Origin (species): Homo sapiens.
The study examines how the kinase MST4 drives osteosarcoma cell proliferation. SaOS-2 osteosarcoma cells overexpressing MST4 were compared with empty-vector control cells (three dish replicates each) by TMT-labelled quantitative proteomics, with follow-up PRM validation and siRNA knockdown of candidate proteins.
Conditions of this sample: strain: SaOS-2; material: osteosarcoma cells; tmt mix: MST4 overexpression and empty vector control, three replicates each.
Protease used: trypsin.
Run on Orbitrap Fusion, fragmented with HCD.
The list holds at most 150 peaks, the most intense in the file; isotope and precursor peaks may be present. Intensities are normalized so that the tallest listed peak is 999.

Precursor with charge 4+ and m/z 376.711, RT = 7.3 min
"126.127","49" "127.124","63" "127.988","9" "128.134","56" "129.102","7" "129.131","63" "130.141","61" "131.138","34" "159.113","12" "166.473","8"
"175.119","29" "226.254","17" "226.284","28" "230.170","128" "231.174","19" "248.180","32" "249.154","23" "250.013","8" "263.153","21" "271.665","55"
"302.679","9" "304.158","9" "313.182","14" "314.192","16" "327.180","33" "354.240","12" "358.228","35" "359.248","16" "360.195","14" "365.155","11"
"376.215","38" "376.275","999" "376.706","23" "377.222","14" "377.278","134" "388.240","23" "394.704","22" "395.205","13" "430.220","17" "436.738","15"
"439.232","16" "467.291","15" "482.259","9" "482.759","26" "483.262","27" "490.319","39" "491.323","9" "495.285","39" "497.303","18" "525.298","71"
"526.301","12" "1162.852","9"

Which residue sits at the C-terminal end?
Lysine, i.e. K.

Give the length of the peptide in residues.
9 residues long.

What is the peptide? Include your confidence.
[TMT6plex]-QHHSSAHNK[TMT6plex]
Confidence: 98%

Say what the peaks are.
reporter ion (126.127), reporter ion (127.124), reporter ion (128.134), reporter ion (129.131), reporter ion (130.141), reporter ion (131.138), tag ion (230.170), tag ion isotope (231.174), y3^2 (314.192), b1 (358.228), y1-NH3 (359.248), b4^2 (360.195), prec^4 (376.706), b5-H2O^2 (394.704), b5-H2O^2 isotope (395.205), b6-H2O^2 (430.220), y6^2 (436.738), b6^2 (439.232), a2 (467.291), y2 (490.319), y2 isotope (491.323), b2 (495.285)

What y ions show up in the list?
y2, y3 and y6.